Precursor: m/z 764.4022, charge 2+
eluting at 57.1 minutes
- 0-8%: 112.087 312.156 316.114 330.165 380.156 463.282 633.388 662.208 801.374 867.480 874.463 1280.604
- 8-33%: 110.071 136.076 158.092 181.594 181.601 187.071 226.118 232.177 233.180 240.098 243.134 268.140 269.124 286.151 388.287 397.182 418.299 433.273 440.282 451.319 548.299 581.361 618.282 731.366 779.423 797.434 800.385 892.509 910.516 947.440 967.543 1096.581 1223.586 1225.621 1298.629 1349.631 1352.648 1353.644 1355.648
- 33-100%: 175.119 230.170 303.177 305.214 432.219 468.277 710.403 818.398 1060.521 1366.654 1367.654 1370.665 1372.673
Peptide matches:
#1 [TMTpro]-YLESLGEEQR - 99%
Modifications: a TMTpro tag on the N-terminus
Precursor error: -0.2 ppm
Explained intensity: 50%
Cleavages seen: 9 of 9
From protein: Nucleobindin-1 (Nucb1, Q02819)
Measured neutral mass: 1526.790 Da
Order taken from the database: none
Labelled peaks:
* 112.087 = imm. R-NH3
* 136.076 = imm. Y
* 158.092 = y1-NH3
* 175.119 = y1
* 187.071 = internal-GE
* 243.134 = internal-LE
* 286.151 = y2-NH3
* 303.177 = y2
* 305.214 = cleaved tag
* 312.156 = internal-LES-H2O
* 316.114 = internal-GEE
* 330.165 = internal-LES
* 432.219 = y3
* 440.282 = a1
* 468.277 = b1
* 581.361 = b2
* 618.282 = y5
* 710.403 = b3
* 731.366 = y6
* 779.423 = b4-H2O
* 797.434 = b4
* 800.385 = y7-H2O
* 801.374 = y7-NH3
* 818.398 = y7
* 892.509 = b5-H2O
* 910.516 = b5
* 947.440 = y8
* 967.543 = b6
* 1060.521 = y9
* 1096.581 = b7
* 1225.621 = b8

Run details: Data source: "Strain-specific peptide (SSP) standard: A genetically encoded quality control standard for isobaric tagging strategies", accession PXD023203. The biological material was derived from Mus musculus. The protein sample was treated with trypsin for digestion. Fragmentation by HCD; spectra measured on Orbitrap Eclipse.